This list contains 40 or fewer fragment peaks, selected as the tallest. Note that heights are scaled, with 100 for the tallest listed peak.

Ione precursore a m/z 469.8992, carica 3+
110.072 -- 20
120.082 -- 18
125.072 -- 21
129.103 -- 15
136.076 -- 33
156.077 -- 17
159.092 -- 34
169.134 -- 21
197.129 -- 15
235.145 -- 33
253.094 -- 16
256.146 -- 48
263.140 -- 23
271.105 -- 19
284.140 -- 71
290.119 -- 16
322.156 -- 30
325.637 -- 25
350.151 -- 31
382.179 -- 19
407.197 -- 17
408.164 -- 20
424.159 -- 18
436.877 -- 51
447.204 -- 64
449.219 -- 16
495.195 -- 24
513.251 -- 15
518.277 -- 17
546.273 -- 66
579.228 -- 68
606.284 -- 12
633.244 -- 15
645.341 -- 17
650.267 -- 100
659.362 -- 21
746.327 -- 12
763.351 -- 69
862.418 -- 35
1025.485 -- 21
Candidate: VPWYVLAGNHDH - secure, 99%
Elemental formula: C66H90N18O17
Intensity explained: 91%
Species: Homo sapiens
Order not fixed by the main ion series: G8-N9
Fragment annotation: y1 at 156.077, y2 at 271.105, y3 at 408.164, y5 at 579.228, y5(2+) at 290.119, y6 at 650.267, y6(2+) at 325.637, y7 at 763.351, y7(2+) at 382.179, y8 at 862.418, y9 at 1025.485, y10(2+) at 606.284, y11(3+) at 436.877, b2 at 197.129, b4 at 546.273, b5 at 645.341, y2-18 at 253.094, y6-17 at 633.244, y7-17 at 746.327, a2 at 169.134, a4 at 518.277, int(YV-28) at 235.145, int(PW-28) at 256.146, int(YV) at 263.140, int(PW) at 284.140, int(WY-28) at 322.156, int(WY) at 350.151, int(GNHD) at 424.159, int(PWY) at 447.204, int(WYV) at 449.219, int(PWYVL) at 659.362, imm H at 110.072, imm Y at 136.076, imm W at 159.092

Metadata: Source species: Homo sapiens. Ion dissociation was performed by HCD.